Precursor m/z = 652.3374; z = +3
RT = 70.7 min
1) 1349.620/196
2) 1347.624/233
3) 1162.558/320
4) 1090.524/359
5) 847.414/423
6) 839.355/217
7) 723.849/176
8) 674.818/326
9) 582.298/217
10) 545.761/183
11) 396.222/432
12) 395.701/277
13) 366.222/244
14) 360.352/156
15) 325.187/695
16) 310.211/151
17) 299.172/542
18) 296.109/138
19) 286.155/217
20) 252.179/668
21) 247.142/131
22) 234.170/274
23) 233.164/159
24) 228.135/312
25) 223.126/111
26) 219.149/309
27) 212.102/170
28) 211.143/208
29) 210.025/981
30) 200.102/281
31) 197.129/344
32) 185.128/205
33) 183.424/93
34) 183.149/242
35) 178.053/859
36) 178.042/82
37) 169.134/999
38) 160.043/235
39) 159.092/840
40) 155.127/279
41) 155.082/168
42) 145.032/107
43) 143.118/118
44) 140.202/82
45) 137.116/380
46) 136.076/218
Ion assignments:
155.127	y1
252.179	y2
366.222	y3
582.298	y5
395.701	y7²⁺
847.414	y8
1090.524	y10
545.761	y10²⁺
1347.624	y12
723.849	y13²⁺
211.143	b2
310.211	b3
137.116	y1-H2O
234.170	y2-H2O
183.149	a2
299.172	VQA internal
325.187	PVQ internal
396.222	PVQA internal
159.092	imm W
Shortlist:
1) IPVQAVWAGWGHASENPK[+8.0142] | very high
PTMs: a heavy SILAC label on K18 | Elemental formula: C84[13C]6H131N23[15N]2O24 | Precursor mass error: -1.9 ppm | Share of listed intensity explained: 48% | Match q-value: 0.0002 | Measured neutral mass: 1953.990 Da

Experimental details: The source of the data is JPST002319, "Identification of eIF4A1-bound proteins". Sample: Homo sapiens. Recorded for this sample: strain: HEK293; material: cells; extract: streptavidin pulldown; silac mix: light naive cells vs heavy SBP-tagged eIF4A1-expressing cells. The protein sample was treated with trypsin for digestion. The data come from Q Exactive.